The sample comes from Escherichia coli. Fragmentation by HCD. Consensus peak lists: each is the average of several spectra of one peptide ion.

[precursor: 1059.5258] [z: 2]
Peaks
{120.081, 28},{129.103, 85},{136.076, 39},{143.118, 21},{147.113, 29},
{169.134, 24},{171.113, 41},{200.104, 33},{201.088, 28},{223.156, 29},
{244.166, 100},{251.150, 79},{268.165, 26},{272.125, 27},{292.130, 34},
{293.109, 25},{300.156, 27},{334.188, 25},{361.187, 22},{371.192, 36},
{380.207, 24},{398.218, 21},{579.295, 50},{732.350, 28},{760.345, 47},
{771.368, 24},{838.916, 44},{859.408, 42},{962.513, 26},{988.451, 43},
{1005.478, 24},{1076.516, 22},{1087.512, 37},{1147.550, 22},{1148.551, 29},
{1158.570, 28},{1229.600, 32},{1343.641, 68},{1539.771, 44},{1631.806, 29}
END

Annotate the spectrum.
y4 at 579.295, b3 +VFN at 361.187, b6 +FDH at 760.345, b7 +V at 859.408, b8 +E at 988.451, b9 +V at 1087.512, b10 +A at 1158.570, b11 +A at 1229.600, b12 +N at 1343.641, b14 +PV at 1539.771, b15++ +H at 838.916, a6 at 732.350, EVA internal at 300.156, PVH internal at 334.188, EVAA internal at 371.192, HLF internal at 398.218, immonium F at 120.081, immonium Y at 136.076

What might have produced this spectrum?
1. VFNFDHVEVAANPVHLFY | 99%

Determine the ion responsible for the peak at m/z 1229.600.
Peak at m/z 1229.600, assigned b11: the first 11 residues (VFNFDHVEVAA), charge 1+.

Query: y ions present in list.
y4.

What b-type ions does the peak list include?
b3, b6, b7, b8, b9, b10, b11, b12, b14 and b15.